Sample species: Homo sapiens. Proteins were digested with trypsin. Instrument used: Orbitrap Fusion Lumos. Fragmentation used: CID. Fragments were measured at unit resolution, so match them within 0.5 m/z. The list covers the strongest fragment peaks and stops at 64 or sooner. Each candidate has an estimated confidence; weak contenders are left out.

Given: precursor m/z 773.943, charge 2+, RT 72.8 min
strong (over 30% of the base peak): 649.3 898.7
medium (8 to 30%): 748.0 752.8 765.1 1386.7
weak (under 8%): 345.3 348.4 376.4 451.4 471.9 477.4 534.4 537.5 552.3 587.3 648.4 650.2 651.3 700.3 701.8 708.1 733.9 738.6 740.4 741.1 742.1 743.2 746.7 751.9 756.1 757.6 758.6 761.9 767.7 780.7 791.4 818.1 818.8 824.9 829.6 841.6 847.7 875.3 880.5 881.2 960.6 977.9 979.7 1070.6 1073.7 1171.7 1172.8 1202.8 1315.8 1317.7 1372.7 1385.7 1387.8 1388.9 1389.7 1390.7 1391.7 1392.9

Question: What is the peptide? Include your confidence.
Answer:
#1 [TMTpro]-ATGDPTLLELGR - 99%

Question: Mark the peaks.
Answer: y3 (345.3), b1 (376.4), b4 (649.3), b4 isotope (650.2), prec-H2O 2+ (765.1), b6 (847.7), y8 (898.7), y10 (1070.6), b8 (1073.7), y11 (1171.7), y11 isotope (1172.8), b9 (1202.8)

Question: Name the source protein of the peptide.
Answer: ER degradation-enhancing alpha-mannosidase-like protein 2 (EDEM2, Q9BV94), residues 383 to 394.

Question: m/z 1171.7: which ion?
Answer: m/z 1171.7 represents y11, namely the last 11 residues (TGDPTLLELGR), charge 1+.

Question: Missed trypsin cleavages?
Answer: None present.

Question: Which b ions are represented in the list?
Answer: b1, b4, b6, b8 and b9.